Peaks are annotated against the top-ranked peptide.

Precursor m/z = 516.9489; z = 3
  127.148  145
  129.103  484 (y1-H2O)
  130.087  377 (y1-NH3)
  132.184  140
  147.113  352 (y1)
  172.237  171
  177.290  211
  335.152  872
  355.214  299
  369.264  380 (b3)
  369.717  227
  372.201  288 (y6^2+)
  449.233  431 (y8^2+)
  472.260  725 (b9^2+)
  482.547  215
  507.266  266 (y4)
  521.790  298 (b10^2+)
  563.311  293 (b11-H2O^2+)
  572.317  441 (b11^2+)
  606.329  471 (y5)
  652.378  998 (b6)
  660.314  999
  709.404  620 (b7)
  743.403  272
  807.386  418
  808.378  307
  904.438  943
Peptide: RVLPADGPHVTC[Carbamidomethyl]VK (very high, 99%)
PTMs: carbamidomethylation on C12; Monoisotopic mass: 1547.8242 Da; Precursor mass error: +0.4 ppm; Cleavages seen: 8 of 13; Residues whose order the peaks leave open: R1-L3, P4-D6, C12-V13

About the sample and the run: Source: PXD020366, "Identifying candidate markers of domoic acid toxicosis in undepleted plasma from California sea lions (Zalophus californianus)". This sample is of Zalophus californianus origin. Conditions of this sample: material: plasma, undepleted. Protease: trypsin. Acquisition was done on Orbitrap Fusion Lumos.